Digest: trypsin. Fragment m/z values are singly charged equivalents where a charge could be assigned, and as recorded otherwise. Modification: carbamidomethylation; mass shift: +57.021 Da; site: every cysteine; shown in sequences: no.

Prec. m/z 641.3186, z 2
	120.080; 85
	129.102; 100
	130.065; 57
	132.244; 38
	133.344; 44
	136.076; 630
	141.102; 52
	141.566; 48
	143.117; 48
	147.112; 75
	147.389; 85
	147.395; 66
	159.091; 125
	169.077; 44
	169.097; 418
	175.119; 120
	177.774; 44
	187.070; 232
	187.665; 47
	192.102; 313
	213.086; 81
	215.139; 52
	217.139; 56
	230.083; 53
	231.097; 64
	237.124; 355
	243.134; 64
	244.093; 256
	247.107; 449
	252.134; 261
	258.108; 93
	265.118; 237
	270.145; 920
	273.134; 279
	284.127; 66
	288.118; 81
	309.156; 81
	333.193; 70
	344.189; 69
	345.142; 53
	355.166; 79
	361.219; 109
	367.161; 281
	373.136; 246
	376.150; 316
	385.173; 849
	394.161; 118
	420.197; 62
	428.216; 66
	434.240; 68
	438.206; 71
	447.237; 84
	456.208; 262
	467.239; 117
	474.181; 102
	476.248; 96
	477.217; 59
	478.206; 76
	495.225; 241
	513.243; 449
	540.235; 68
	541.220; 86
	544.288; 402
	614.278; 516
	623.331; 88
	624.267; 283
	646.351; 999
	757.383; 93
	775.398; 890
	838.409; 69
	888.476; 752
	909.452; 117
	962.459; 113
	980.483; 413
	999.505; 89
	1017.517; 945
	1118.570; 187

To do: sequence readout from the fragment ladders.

The precursor, m/z 641.3186 with charge state 2+, has neutral mass 1280.623 Da.

y ions, from the C-terminus, starting at water plus a proton (19.018):
y1 175.119: +156.101 = R
y3 361.219: +186.100 = a gap that fits S + V (order open)
y4 476.248: +115.029 = D
y6 646.351: +170.103 = a gap that fits A + V, or G + L/I (order open)
y7 775.398: +129.047 = E
y8 888.476: +113.078 = L/I
y9 1017.517: +129.041 = E
y10 1118.570: +101.053 = T
Subtract the last y ion from the whole peptide (MH+): 163.06 = Y

In the b series, reading runs from the N-terminus and begins at a proton (1.007):
b2 265.118: +264.111 = a gap that fits T + Y (order open)
b3 394.161: +129.043 = E

That gives YTELE<170.103>D<186.100>R; these steps do not settle the rest. L stands for leucine or isoleucine, which have the same mass.

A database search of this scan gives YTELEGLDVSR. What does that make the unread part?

Gap 170.103 -> GL (170.106)
Gap 186.100 -> VS (186.100)
Peptide mass: 1280.625 Da (calculated).

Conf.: 99%
Fragment ions: imm Y 136.076 | y1 175.119 | a2 237.124 | b2-H2O 247.107 | b2 265.118 | y3-NH3 344.189 | y3 361.219 | b3-H2O 376.150 | b3 394.161 | y4 476.248 | y6 646.351 | y7-H2O 757.383 | y7 775.398 | y8 888.476 | y9-H2O 999.505 | y9 1017.517 | y10 1118.570